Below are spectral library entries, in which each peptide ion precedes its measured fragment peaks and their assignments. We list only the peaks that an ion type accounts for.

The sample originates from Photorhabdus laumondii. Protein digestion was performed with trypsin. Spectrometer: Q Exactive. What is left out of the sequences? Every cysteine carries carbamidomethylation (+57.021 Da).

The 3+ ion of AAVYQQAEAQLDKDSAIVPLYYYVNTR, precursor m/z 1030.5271
> 242.150	8 "b3+"
> 292.129	4 "int YQ"
> 374.208	3 "int PLY"
> 377.219	2 "a4+"
> 390.210	2 "y3+"
> 405.213	3 "b4+"
> 420.187	2 "int YQQ"
> 489.280	2 "y4+"
> 533.272	3 "b5+"
> 594.806	11 "y9++"
> 644.341	3 "y10++"
> 652.342	6 "y5+"
> 661.330	3 "b6+"
> 732.368	4 "b7+"
> 757.864	3 "b14-NH3++"
> 758.367	4 "b14-NH3++ iso1"
> 766.371	3 "b14++"
> 800.885	5 "b15-H2O++"
> 809.890	4 "b15++"
> 815.405	11 "y6+"
> 836.403	5 "b16-H2O++"
> 845.408	4 "b16++"
> 861.410	4 "b8+"
> 932.447	4 "b9+"
> 978.469	16 "y7+"
> 1060.505	3 "b10+"
> 1091.553	6 "y8+"
> 1170.602	2 "y9-H2O+"
> 1171.587	3 "y9-NH3+"
> 1173.590	3 "b11+"
> 1188.607	100 "y9+"
> 1215.130	2 "y21++"
> 1215.619	3 "y21++ iso1"
> 1287.675	17 "y10+"
> 1334.673	2 "y23-NH3++"
> 1400.761	6 "y11+"
> 1424.717	2 "y24++"
> 1471.800	2 "y12+"
> 1558.821	2 "y13+"
> 1673.841	2 "y14+"
> 1689.811	4 "b16+"
> 1802.903	3 "b17+"
> 1901.966	4 "b18+"
P(correct): 0.99

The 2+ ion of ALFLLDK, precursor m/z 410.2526
> 84.081	3 "immonium K-NH3"
> 86.097	64 "immonium L/I"
> 120.081	26 "immonium F"
> 129.103	6 "y1-H2O+"
> 130.086	3 "y1-NH3+"
> 147.113	13 "y1+"
> 157.134	100 "a2+"
> 185.129	29 "b2+"
> 199.181	1 "int LL-CO"
> 227.176	1 "int LL"
> 233.165	19 "int LF-CO"
> 244.128	3 "y2-H2O+"
> 261.160	22 "int LF"
> 262.140	27 "y2+"
> 318.192	2 "y5++"
> 332.198	2 "b3+"
> 342.206	2 "int LLD"
> 357.213	1 "y3-H2O+"
> 374.243	3 "int LFL"
> 375.224	24 "y3+"
> 488.308	17 "y4+"
> 489.320	1 "y4+ iso1"
> 635.377	38 "y5+"
> 748.461	2 "y6+"
P(correct): 0.98